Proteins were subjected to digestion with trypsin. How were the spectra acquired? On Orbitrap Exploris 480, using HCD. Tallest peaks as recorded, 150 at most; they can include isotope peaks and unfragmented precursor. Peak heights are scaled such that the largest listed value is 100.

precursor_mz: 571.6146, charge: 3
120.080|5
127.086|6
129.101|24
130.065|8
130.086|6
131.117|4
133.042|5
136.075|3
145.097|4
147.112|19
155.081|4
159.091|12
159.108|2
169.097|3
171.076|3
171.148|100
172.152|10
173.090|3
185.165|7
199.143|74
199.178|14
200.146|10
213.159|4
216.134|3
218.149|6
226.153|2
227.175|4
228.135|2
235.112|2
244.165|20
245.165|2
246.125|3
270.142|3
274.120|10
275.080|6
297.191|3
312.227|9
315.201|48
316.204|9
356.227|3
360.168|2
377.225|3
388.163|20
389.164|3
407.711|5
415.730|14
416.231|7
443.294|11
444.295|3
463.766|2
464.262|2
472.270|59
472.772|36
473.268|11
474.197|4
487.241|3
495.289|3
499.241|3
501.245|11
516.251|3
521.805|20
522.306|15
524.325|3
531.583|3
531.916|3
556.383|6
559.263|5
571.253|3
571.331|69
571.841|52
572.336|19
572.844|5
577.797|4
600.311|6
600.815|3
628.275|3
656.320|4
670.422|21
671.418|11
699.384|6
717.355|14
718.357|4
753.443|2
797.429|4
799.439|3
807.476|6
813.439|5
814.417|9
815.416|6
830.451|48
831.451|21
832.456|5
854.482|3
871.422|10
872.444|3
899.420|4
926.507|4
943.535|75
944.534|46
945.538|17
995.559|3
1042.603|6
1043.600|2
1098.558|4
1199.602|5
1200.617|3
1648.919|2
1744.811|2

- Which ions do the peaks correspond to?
  147.112 is y1 +K, 244.165 is y2 +P, 717.355 is y6, 814.417 is y7 +P, 407.711 is y7 2+, 871.422 is y8 +G, 216.134 is b2 +SK, 315.201 is b3 +V, 559.263 is b5 +DE, 656.320 is b6 +P, 899.420 is b8 +WG, 129.101 is y1-H2O, 130.086 is y1-NH3, 226.153 is y2-H2O, 297.191 is b3-H2O, 120.080 is immonium F, 159.091 is immonium W, 245.165 is y2 iso1, 316.204 is b3 iso1, 718.357 is y6 iso1, 815.416 is y7 iso1

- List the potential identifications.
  {"SKVDEPWGPPNFDPK": "99%"}

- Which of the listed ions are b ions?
  b2, b3, b5, b6 and b8.